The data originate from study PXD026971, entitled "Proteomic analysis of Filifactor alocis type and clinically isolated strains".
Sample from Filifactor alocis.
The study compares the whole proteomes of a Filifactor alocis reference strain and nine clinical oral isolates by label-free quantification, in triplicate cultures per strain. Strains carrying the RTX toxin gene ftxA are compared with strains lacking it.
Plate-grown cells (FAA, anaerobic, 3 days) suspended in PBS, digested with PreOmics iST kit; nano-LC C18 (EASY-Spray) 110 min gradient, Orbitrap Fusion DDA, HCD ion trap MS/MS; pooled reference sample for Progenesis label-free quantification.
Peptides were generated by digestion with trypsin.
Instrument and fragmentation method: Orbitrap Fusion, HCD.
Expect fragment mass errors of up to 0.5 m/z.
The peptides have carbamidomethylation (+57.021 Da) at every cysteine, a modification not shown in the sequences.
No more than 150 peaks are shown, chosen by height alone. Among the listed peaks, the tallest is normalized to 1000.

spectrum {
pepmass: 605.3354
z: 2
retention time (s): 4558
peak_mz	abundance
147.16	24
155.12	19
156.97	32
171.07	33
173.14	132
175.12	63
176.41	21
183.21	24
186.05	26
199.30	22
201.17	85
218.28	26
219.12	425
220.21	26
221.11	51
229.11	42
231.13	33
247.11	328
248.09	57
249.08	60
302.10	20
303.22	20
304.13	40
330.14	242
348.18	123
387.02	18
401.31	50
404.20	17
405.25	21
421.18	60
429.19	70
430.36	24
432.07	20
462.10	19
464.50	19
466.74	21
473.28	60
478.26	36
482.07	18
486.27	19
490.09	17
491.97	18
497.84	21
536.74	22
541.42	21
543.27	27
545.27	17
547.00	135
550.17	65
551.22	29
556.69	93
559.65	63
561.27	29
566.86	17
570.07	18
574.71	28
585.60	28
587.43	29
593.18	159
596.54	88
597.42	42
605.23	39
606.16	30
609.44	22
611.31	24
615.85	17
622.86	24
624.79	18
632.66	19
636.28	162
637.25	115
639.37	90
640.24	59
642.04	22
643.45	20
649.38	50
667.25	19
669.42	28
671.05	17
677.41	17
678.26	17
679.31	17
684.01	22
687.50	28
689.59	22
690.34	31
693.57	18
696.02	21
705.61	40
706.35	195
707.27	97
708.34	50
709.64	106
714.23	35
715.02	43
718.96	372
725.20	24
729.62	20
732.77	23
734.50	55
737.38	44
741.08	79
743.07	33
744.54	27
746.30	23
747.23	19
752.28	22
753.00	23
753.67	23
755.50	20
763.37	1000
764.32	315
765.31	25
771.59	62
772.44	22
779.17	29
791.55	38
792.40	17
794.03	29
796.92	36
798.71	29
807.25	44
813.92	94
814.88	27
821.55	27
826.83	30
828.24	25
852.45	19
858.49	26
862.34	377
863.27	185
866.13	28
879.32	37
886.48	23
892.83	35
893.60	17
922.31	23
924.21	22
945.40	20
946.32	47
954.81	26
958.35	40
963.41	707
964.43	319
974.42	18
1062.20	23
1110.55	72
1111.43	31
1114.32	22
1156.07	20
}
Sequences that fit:
* VFTVGGVQ[Deamidated]FVR - almost certain
Monoisotopic mass: 1208.6554 Da; Precursor error: +0.7 ppm; Explained intensity: 52%; Backbone bonds with an ion: 9 of 10; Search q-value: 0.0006; From protein: Uncharacterized protein (HMPREF0389_00797, D6GQ22); Location: 222-232; Residues whose order the peaks leave open: F9-V10
Assignments:
mz,ion
175.12,y1
219.12,a2
229.11,b2-H2O
247.11,b2
330.14,b3-H2O
348.18,b3
421.18,y3
429.19,b4-H2O
430.36,b4-H2O iso1
543.27,b6-H2O
547.00,y10-H2O++
550.17,y4
551.22,y4 iso1
561.27,b6
596.54,prec-H2O++
649.38,y5
706.35,y6
707.27,y6 iso1
763.37,y7
764.32,y7 iso1
862.34,y8
863.27,y8 iso1
963.41,y9
964.43,y9 iso1
1110.55,y10
1111.43,y10 iso1